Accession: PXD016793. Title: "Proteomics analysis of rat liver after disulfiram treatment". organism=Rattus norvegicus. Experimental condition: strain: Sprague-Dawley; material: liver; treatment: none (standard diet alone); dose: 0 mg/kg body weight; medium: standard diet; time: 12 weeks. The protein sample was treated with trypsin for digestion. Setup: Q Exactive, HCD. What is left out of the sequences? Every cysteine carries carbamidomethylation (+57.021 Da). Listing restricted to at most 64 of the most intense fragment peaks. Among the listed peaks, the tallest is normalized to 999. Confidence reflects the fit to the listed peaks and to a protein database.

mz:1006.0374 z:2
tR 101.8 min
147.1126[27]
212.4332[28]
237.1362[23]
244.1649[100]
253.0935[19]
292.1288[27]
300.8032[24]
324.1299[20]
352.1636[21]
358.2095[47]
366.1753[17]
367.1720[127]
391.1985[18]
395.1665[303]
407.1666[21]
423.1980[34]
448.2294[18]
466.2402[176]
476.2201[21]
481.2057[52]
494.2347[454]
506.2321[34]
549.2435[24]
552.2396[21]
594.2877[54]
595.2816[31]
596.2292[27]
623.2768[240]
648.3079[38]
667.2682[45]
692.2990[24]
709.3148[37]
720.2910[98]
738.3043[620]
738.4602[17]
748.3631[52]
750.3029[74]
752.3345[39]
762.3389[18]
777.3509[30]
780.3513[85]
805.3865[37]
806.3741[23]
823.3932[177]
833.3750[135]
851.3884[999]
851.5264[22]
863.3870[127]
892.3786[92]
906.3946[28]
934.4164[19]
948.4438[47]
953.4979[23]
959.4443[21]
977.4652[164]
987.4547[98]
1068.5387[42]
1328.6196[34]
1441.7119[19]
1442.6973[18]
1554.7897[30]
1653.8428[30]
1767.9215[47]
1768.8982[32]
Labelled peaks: y1 147.1126; y2 244.1649; y3 358.2095; b7-NH3 823.3932; b8 953.4979; b9 1068.5387; b11 1328.6196; b12 1441.7119; b13 1554.7897; b14 1653.8428; b15 1767.9215
Interpretation: RLQEQNAIDMEIIVNPK, highly likely, 90%
PTMs: none
Elemental formula: C86H147N25O28S
Calculated monoisotopic mass: 2010.0568 Da
Precursor mass error: +1.7 ppm
Share of listed intensity explained: 11%
Cleavages seen: 8 of 16
Source protein: UTP--glucose-1-phosphate uridylyltransferase (Ugp2, A0A9K3Y8H8)
Residues: 341-357
Organism: Rattus norvegicus
Observed mass: 2010.060 Da